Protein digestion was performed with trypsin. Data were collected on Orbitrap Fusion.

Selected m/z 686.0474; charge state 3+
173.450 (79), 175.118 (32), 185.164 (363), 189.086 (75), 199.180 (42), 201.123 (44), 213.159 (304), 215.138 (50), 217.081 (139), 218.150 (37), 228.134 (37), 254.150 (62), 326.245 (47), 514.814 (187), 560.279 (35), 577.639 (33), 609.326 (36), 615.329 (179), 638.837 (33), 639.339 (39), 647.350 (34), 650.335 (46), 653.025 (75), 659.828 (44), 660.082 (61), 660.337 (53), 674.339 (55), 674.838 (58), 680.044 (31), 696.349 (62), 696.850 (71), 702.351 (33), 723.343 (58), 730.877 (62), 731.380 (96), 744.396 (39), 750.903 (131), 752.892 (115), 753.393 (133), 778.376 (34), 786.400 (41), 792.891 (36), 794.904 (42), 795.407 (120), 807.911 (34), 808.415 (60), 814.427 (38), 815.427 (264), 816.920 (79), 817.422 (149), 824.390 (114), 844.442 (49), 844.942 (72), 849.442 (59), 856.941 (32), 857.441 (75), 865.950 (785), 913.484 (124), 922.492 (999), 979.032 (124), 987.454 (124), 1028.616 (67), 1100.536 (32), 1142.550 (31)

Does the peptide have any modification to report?
No, none.

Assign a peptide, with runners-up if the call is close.
VLLTEEEVDKRINEVAAK (0.99)

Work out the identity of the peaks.
218.150: y2
1028.616: y9
514.814: y9++
750.903: y13++
815.427: y14++
865.950: y15++
577.639: y15+++
922.492: y16++
615.329: y16+++
979.032: y17++
653.025: y17+++
213.159: b2
326.245: b3
814.427: b7
913.484: b8
201.123: y2-NH3
856.941: y15-H2O++
857.441: y15-NH3++
185.164: a2
680.044: precursor-H2O+++
215.138: internal LT
228.134: internal IN